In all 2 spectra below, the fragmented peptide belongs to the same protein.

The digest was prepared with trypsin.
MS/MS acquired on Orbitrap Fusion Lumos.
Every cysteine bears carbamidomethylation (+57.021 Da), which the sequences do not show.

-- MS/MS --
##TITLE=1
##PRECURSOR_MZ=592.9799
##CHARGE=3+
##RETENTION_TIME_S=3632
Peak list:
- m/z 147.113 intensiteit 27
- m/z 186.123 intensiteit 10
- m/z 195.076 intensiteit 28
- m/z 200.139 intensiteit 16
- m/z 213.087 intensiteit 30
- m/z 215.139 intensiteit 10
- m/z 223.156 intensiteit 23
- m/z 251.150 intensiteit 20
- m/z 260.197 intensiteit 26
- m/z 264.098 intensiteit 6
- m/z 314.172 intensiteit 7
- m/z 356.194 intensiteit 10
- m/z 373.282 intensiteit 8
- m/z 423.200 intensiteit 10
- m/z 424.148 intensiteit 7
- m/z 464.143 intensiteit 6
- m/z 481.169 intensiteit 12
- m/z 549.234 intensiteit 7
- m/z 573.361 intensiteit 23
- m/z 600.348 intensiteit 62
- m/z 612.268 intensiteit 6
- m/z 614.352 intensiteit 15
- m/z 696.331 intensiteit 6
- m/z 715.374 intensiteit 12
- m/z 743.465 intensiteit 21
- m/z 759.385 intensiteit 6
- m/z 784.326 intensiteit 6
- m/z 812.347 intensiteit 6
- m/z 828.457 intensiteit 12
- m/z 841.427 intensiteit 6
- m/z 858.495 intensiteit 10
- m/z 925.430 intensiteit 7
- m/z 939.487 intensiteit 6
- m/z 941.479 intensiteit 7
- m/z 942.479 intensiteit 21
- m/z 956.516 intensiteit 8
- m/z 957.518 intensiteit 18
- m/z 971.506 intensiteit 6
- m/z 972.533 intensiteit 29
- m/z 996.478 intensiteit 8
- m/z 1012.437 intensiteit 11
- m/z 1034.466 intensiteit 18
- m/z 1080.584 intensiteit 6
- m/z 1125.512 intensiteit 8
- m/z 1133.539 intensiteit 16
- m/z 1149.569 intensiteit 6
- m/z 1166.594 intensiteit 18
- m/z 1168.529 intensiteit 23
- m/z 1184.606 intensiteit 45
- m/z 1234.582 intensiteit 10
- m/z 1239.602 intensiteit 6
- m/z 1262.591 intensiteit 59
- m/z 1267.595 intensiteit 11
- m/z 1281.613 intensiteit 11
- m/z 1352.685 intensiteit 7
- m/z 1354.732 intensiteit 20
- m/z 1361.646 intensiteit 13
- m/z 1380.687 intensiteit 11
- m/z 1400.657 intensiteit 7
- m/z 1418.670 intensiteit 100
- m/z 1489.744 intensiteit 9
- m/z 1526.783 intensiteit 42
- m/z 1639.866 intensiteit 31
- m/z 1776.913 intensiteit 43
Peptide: HLGDNRPEDVEVGVLK 0.99
Labelled peaks: y1 147.11, y2 260.20, y7 743.47, y8 858.50, y12 1354.73, y14 1526.78, y15 1639.87, b2 251.15, b4 423.20, b9 1034.47, b10 1133.54, b12 1361.65, b13 1418.67, b13-18 1400.66, a2 223.16

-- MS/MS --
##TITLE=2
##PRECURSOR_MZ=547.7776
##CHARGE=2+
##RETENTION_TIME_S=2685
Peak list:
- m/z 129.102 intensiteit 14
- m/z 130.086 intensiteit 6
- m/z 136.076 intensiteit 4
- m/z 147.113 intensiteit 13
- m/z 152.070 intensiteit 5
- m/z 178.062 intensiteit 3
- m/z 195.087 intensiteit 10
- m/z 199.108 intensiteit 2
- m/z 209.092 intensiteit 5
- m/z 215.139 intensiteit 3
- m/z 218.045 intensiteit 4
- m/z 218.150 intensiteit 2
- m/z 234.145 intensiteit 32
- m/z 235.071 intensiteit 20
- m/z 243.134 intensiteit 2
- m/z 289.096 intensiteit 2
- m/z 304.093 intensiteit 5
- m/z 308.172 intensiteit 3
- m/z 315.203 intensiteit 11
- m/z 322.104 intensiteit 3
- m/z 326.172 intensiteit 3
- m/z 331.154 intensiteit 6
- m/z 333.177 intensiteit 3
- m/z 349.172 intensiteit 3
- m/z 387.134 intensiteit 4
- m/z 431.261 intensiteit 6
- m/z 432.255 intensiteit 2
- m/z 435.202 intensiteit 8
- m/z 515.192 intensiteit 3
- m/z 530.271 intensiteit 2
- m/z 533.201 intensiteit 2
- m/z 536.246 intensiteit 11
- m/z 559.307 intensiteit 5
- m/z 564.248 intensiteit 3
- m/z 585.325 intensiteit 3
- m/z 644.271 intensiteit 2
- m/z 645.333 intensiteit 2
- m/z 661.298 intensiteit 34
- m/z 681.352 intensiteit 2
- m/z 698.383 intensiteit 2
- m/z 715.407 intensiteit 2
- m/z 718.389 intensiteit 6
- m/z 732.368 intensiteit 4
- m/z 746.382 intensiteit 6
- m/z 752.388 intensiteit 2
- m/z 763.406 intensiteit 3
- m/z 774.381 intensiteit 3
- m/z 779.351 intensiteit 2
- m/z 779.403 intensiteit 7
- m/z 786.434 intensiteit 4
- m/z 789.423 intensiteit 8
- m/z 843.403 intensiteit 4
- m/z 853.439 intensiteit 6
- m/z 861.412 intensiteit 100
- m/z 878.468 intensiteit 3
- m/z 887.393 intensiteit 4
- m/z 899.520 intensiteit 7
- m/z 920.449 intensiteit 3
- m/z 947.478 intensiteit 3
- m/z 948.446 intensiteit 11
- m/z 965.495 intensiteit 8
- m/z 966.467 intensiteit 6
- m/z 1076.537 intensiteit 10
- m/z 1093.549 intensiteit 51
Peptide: [Acetyl]-SSYRPLDSK 0.99
Labelled peaks: y1 147.11, y2 234.15, y3 349.17, y5 559.31, y6 715.41, y7 878.47, y8 965.50, b4 536.25, b6 746.38, b7 861.41, b8 948.45, y1-18 129.10, y1-17 130.09, y6-17 698.38, b7-18 843.40, a6 718.39, a8 920.45, internal PLD 326.17, imm(Y) 136.08
Looks chimeric with: GHLDKLDPAK [z=2] - b2 195.09, y2 218.15, b3 308.17, y3 315.20, b7 779.40, y7 786.43, y8 899.52

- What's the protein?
  c-Myc-binding protein (g.16674, A0A1B6GYV9, Cuerna arida).

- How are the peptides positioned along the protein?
  SSYRPLDSK (2-10), HLGDNRPEDVEVGVLK (51-66).

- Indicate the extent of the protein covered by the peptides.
  Of 137 residues, they cover 25 (18%).